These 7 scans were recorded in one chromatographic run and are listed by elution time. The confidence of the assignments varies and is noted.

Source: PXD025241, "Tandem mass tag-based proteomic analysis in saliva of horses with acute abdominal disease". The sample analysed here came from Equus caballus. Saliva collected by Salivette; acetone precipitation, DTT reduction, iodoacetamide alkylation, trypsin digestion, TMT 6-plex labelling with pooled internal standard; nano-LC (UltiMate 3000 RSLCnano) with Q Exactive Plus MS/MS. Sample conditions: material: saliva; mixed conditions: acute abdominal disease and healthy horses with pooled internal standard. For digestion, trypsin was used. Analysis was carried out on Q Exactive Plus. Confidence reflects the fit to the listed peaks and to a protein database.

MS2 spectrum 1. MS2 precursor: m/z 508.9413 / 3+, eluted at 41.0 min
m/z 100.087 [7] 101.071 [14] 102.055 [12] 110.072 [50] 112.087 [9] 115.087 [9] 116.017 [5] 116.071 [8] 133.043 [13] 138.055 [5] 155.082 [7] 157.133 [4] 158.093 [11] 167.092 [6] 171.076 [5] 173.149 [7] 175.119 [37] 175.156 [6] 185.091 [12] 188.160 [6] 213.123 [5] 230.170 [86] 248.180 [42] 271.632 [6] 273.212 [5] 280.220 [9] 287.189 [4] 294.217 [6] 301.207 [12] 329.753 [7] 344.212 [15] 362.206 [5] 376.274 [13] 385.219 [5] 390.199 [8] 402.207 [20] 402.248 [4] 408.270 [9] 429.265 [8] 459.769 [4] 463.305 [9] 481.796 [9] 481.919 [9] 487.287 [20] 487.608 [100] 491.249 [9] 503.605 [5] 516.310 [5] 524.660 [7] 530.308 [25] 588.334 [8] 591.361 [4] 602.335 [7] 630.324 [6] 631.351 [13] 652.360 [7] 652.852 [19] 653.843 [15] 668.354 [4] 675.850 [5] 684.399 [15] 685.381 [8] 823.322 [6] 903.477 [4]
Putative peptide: (tmt)-K(tmt)VEEDGSM(ox)R - 45%
What each peak is: immonium E at 102.055, immonium R-NH3 at 112.087, y1-NH3 at 158.093, y1 at 175.119, intact tag at 230.170, b1^2+ at 294.217, y4-CH4SO at 402.207, b3^2+ at 408.270, parent-CH4SO^3+ at 487.608, b5^2+ at 530.308, b7^2+ at 602.335, b8^2+ at 675.850

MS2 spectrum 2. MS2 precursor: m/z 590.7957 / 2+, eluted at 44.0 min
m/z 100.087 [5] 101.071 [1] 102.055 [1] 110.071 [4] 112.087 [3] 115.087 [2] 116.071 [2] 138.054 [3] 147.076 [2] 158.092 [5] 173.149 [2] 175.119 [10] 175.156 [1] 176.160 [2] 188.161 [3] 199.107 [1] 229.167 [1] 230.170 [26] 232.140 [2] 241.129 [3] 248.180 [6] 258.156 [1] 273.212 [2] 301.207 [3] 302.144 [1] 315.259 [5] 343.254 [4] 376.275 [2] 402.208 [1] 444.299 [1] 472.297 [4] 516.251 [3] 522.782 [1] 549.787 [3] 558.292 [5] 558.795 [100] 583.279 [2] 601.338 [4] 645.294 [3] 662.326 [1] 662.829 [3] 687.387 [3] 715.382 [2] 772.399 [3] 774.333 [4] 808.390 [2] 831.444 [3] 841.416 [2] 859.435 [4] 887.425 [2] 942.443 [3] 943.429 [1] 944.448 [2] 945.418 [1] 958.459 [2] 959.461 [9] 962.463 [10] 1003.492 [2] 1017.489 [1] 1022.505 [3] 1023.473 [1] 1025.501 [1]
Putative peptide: (tmt)-IEENGSM(ox)R - 90%
Mods: a TMT 6/10/11-plex tag on the N-terminus and oxidation on M7; Error: +1.0 ppm; Order taken from the database: none
What each peak is: immonium E at 102.055, immonium R-NH3 at 112.087, y1-NH3 at 158.092, y1 at 175.119, intact tag at 230.170, y2-CH4SO at 258.156, a1 at 315.259, b1 at 343.254, y4-CH4SO at 402.208, a2 at 444.299, b2 at 472.297, y5-CH4SO at 516.251, parent-CH4SO^2+ at 558.795, b3 at 601.338, y6-CH4SO at 645.294, a4 at 687.387, b4 at 715.382, b5 at 772.399, y7-CH4SO at 774.333, a6 at 831.444, b6 at 859.435

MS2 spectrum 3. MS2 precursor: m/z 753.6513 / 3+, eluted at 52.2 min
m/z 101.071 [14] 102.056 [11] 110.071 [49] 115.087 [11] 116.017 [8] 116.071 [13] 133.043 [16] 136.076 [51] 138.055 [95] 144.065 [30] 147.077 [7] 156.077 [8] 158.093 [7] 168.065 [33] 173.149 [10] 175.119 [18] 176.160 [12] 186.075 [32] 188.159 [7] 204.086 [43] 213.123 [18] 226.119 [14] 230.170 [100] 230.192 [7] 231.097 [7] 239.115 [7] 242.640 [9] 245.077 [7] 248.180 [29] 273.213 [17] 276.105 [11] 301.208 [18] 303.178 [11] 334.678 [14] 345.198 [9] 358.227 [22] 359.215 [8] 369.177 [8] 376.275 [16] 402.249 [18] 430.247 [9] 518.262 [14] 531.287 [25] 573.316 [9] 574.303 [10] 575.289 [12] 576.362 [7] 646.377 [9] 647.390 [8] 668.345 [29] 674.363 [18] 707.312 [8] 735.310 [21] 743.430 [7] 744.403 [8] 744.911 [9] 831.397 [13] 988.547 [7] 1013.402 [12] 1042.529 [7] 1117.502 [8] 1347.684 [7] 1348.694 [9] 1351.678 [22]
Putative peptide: (tmt)-QC(cam)GC(cam)YDEDGNYHEVGAR - 99%
Mods: a TMT 6/10/11-plex tag on the N-terminus, carbamidomethylation on C2 and carbamidomethylation on C4; Error: +0.0 ppm; Protein match: VWFD domain-containing protein (A0A3Q2HF40); Location: 1112-1128; Order taken from the database: Y5-D6, D8-N10, G15-A16
What each peak is: immonium Q at 101.071, immonium E at 102.056, immonium H at 110.071, immonium C(cam) at 133.043, immonium Y at 136.076, y1-NH3 at 158.093, y1 at 175.119, intact tag at 230.170, y3 at 303.178, y6^2+ at 334.678, b1 at 358.227, y4 at 402.249, b2 at 518.262, y5 at 531.287, b3 at 575.289, y6 at 668.345, a4 at 707.312, b4 at 735.310, y7 at 831.397, b6 at 1013.402, y10 at 1117.502

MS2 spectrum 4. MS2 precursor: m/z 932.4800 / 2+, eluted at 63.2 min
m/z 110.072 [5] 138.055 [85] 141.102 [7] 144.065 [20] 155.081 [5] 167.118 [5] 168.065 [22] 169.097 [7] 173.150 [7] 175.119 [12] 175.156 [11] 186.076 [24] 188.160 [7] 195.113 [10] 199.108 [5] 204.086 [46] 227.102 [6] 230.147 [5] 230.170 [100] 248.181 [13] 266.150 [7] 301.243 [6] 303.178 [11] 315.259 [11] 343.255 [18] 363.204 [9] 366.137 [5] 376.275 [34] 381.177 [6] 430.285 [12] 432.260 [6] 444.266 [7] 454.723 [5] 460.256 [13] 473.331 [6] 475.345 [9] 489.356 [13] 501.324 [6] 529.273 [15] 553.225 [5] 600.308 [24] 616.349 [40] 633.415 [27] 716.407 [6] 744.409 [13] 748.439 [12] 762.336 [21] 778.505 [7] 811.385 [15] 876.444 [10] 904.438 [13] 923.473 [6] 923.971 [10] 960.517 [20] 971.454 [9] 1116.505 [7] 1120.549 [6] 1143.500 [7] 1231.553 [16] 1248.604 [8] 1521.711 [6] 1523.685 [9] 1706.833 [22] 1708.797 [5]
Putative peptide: (tmt)-LSADQC(cam)PDDASVK(tmt) - 99%
Mods: a TMT 6/10/11-plex tag on the N-terminus, carbamidomethylation on C6 and a TMT 6/10/11-plex tag on K13; Error: +0.3 ppm; Order taken from the database: P7-D8, A10-S11
What each peak is: intact tag at 230.170, a1 at 315.259, b1 at 343.255, y1 at 376.275, b2 at 430.285, a3 at 473.331, y2 at 475.345, b3 at 501.324, b4 at 616.349, y4 at 633.415, b5 at 744.409, y5 at 748.439, a6 at 876.444, b6 at 904.438, parent-H2O^2+ at 923.473, parent-NH3^2+ at 923.971, y7 at 960.517, b8 at 1116.505, y8 at 1120.549, b9 at 1231.553, y9 at 1248.604, y12 at 1521.711

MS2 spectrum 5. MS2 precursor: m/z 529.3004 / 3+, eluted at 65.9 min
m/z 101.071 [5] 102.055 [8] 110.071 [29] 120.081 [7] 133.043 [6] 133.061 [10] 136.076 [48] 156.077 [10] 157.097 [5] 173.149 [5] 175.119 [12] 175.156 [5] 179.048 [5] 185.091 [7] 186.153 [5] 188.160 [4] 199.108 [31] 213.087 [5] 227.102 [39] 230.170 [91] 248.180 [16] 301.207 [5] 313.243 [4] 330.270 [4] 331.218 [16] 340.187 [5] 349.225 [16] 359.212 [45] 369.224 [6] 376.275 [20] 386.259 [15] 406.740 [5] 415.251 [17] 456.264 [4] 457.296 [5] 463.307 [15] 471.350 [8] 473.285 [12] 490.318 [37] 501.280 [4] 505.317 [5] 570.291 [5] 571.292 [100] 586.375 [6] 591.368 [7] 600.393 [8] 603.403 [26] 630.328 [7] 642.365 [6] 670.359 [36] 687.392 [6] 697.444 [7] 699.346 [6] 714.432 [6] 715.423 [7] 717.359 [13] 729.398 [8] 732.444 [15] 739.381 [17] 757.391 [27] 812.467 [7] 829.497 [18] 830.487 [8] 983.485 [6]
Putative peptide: (tmt)-EPDVSPELK(tmt)N - 99%
Mods: a TMT 6/10/11-plex tag on the N-terminus and a TMT 6/10/11-plex tag on K9; Error: +1.8 ppm; Order taken from the database: none
What each peak is: immonium E at 102.055, y1 at 133.061, SP-CO internal at 157.097, SP internal at 185.091, PE-CO internal at 199.108, PD internal at 213.087, PE internal at 227.102, intact tag at 230.170, a1 at 331.218, PEL internal at 340.187, b1 at 359.212, y5-NH3^2+ at 406.740, y5^2+ at 415.251, b2 at 456.264, LK(tmt) internal at 471.350, y2 at 490.318, b3 at 571.292, y3-NH3 at 586.375, ELK(tmt) internal at 600.393, y3 at 603.403, a4 at 642.365, b4 at 670.359, PELK(tmt) internal at 697.444, y4-H2O at 714.432, y4-NH3 at 715.423, a5 at 729.398, y4 at 732.444, b5-H2O at 739.381, b5 at 757.391, y5-NH3 at 812.467, y5 at 829.497, b7 at 983.485

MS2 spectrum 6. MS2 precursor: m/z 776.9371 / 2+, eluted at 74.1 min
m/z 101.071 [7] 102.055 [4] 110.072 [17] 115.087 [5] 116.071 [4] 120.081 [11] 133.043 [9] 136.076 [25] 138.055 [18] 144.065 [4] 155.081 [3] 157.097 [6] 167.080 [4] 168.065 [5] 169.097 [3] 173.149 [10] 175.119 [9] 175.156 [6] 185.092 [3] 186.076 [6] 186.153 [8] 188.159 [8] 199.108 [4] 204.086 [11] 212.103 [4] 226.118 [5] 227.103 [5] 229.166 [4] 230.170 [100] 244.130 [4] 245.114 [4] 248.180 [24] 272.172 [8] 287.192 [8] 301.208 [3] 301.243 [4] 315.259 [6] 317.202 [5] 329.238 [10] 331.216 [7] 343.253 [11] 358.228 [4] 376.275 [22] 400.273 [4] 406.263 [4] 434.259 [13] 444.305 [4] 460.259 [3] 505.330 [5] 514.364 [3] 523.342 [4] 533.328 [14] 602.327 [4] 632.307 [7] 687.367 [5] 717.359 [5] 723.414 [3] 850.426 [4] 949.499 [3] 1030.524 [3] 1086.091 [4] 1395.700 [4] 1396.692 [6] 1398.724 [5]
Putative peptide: (tmt)-TEEQIAEFK(tmt) - 85%
Mods: a TMT 6/10/11-plex tag on the N-terminus and a TMT 6/10/11-plex tag on K9; Error: +3.0 ppm; Order taken from the database: E3-Q4, I5-E7
What each peak is: immonium Q at 101.071, immonium E at 102.055, immonium F at 120.081, intact tag at 230.170, b1 at 331.216, y1 at 376.275, b2 at 460.259, y2-H2O at 505.330, y2 at 523.342, b4 at 717.359, b7 at 1030.524

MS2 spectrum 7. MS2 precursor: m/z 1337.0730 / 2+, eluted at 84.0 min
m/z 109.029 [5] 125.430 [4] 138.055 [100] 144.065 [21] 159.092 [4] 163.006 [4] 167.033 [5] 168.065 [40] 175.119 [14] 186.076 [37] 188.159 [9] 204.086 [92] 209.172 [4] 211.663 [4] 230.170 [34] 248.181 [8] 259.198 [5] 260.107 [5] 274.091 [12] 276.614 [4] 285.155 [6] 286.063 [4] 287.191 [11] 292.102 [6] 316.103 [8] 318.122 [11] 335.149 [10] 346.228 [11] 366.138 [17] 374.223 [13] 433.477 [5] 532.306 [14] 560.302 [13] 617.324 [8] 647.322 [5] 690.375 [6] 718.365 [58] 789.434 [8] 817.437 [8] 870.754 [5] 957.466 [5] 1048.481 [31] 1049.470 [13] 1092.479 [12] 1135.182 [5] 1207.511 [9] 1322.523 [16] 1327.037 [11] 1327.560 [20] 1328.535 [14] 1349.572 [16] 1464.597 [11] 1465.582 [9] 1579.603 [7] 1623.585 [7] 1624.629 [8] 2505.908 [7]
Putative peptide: (tmt)-GSWGTVC(cam)DDDWDTNDANVVC(cam)R via the M+2 peak - 99%
Mods: a TMT 6/10/11-plex tag on the N-terminus, carbamidomethylation on C7 and carbamidomethylation on C20; Order taken from the database: C7-D8, W11-D12, T13-A16, N17-V19
What each peak is: immonium W at 159.092, y1 at 175.119, intact tag at 230.170, a1 at 259.198, ANV internal at 285.155, b1 at 287.191, y2-NH3 at 318.122, y2 at 335.149, a2 at 346.228, b2 at 374.223, a3 at 532.306, b3 at 560.302, b4 at 617.324, y5 at 647.322, a5 at 690.375, b5 at 718.365, b6 at 817.437, y9 at 1048.481, b8 at 1092.479, b9 at 1207.511, parent-NH3^2+ at 1327.560, y11 at 1349.572, y12 at 1464.597